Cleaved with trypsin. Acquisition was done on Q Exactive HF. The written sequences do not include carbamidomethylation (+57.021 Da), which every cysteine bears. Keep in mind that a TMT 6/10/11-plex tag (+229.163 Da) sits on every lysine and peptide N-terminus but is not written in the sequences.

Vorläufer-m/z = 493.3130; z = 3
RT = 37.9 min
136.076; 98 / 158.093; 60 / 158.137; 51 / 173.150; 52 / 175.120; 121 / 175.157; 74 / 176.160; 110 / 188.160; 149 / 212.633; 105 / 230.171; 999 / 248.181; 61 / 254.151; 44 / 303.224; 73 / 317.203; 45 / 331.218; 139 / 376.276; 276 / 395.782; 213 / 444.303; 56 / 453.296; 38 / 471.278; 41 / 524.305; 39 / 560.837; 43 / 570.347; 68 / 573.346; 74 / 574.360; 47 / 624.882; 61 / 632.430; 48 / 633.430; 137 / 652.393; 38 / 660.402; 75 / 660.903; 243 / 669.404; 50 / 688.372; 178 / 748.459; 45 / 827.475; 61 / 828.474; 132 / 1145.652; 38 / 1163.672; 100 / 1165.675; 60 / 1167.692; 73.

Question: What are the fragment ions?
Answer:
ion	m/z
y1+	376.276
y3++	395.782
y4++	453.296
y6++	574.360
b1+	331.218
b2+	444.303
b3+	573.346
b4+	688.372
a1+	303.224
intact tag	230.171

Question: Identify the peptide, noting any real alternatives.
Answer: TLEDGKK - 0.99